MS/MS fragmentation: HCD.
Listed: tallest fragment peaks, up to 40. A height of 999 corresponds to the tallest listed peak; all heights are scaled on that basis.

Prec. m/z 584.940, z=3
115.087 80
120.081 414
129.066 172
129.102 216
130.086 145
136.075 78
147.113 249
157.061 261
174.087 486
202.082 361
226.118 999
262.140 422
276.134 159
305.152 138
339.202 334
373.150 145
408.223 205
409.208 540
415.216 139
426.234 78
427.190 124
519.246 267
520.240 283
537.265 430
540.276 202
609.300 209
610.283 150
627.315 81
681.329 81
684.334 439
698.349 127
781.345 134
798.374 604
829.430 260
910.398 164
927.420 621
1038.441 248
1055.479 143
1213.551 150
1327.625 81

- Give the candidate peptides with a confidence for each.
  {"NSPQLSAQENFQFDK": "strong"}

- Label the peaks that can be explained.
  imm(F) 120.081; y1-H2O 129.102; y1-NH3 130.086; y1 147.113; a2 174.087; b2 202.082; int. PQ 226.118; y2 262.140; int. FQ 276.134; int. PQL 339.202; y3 409.208; int. SPQL 426.234; b4 427.190; y4-NH3 520.240; y4 537.265; b5 540.276; b6-H2O 609.300; b6-NH3 610.283; b6 627.315; b7-NH3 681.329; y5 684.334; b7 698.349; y6-NH3 781.345; y6 798.374; y7-NH3 910.398; y7 927.420; y8-NH3 1038.441; y8 1055.479; y10 1213.551

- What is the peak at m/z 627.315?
  The m/z 627.315 peak is b6, meaning the first 6 residues (NSPQLS), charge 1+.